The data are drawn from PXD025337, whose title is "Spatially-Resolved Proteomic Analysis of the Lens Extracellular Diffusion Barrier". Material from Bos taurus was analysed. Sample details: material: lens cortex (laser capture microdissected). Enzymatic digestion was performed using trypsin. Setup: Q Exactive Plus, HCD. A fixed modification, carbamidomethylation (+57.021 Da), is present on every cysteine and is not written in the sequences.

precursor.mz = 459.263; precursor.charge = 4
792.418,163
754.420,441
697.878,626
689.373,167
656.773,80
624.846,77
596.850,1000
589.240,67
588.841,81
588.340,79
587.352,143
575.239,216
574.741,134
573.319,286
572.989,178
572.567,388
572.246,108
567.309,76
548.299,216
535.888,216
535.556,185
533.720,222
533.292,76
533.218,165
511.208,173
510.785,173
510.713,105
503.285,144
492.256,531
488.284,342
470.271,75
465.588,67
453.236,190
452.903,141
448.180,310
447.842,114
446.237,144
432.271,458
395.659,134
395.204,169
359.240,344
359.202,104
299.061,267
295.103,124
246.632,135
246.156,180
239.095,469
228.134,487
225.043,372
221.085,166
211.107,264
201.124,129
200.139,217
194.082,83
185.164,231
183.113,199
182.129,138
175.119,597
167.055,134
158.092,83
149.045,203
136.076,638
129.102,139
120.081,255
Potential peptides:
1. VQVLSDHRLAQVELAR	99%
Modified residues: none; Molecular formula: C79H136N26O24; Calculated monoisotopic mass: 1833.0221 Da; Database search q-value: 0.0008; Protein's organism: Bos taurus; Order not shown by the fragments: V1-Q2, S5-D6, H7-Q11
Explained peaks:
792.418,163 = ?
754.420,441 = y13^2
697.878,626 = y12^2
689.373,167 = ?
656.773,80 = ?
624.846,77 = ?
596.850,1000 = y10^2
589.240,67 = ?
588.841,81 = y10-NH3^2 iso1
588.340,79 = y10-NH3^2
587.352,143 = y5
575.239,216 = ?
574.741,134 = ?
573.319,286 = ?
572.989,178 = ?
572.567,388 = ?
572.246,108 = ?
567.309,76 = ?
548.299,216 = ?
535.888,216 = ?
535.556,185 = ?
533.720,222 = ?
533.292,76 = ?
533.218,165 = ?
511.208,173 = ?
510.785,173 = ?
510.713,105 = ?
503.285,144 = y13^3
492.256,531 = ?
488.284,342 = y4
470.271,75 = y4-H2O
465.588,67 = y12^3
453.236,190 = ?
452.903,141 = ?
448.180,310 = ?
447.842,114 = ?
446.237,144 = ?
432.271,458 = ?
395.659,134 = ?
395.204,169 = ?
359.240,344 = y3
359.202,104 = ?
299.061,267 = ?
295.103,124 = ?
246.632,135 = ?
246.156,180 = y2
239.095,469 = ?
228.134,487 = b2
225.043,372 = ?
221.085,166 = ?
211.107,264 = b2-NH3
201.124,129 = ?
200.139,217 = a2
194.082,83 = ?
185.164,231 = ?
183.113,199 = ?
182.129,138 = ?
175.119,597 = y1
167.055,134 = ?
158.092,83 = y1-NH3
149.045,203 = ?
136.076,638 = ?
129.102,139 = ?
120.081,255 = ?
Likely interfering peptide: RPFFPFHSPSR (3+), giving y3 359.202, y4 446.237, b4 548.299, b6 792.418